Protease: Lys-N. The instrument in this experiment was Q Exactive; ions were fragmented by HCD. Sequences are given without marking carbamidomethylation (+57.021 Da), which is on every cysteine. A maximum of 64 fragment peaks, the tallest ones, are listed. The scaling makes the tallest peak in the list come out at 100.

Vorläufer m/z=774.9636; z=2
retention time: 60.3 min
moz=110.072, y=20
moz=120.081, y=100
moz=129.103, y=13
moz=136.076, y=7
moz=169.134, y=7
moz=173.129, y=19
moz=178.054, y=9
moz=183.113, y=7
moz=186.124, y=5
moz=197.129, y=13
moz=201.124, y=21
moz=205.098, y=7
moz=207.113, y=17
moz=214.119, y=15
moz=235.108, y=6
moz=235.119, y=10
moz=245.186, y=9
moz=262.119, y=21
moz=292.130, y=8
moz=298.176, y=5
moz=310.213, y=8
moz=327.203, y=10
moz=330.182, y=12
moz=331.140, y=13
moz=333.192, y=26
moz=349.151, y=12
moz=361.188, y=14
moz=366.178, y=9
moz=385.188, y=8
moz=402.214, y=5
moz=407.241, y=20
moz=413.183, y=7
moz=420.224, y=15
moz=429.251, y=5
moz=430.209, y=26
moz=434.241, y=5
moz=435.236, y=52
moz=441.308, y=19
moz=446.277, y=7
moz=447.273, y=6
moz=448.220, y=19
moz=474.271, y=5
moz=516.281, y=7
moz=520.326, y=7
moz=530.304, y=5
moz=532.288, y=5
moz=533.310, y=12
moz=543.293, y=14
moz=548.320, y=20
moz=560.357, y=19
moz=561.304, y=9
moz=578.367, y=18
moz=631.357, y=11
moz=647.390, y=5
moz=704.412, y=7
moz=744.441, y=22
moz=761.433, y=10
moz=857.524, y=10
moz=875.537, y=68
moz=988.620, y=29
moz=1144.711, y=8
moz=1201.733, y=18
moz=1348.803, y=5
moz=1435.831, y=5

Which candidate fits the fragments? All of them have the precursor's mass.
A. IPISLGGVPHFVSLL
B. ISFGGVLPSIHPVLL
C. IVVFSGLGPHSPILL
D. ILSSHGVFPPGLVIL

B

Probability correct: 0.99
Explained peaks: y2 (245.19), y4 (441.31), y5 (578.37), y8 (875.54), y9 (988.62), y11 (1144.71), y12 (1201.73), y13 (1348.80), y14 (1435.83), b2 (201.12), b6 (561.30), y8-18 (857.52), b2-18 (183.11), b3-18 (330.18), b6-18 (543.29), a2 (173.13), a6 (533.31), int(PV-28) (169.13), int(PV) (197.13), int(FG) (205.10), int(SF-28) (207.11), int(GGV) (214.12), int(SF) (235.11), int(HP) (235.12), int(FGG) (262.12), int(SFG) (292.13), int(LPS) (298.18), int(VLP) (310.21), int(GGVL) (327.20), int(SFGG) (349.15), int(FGGV) (361.19), int(PSIH) (435.24), int(IHPV) (447.27), int(PSIHP) (532.29), int(PSIHPV) (631.36), immonium H (110.07), immonium F (120.08)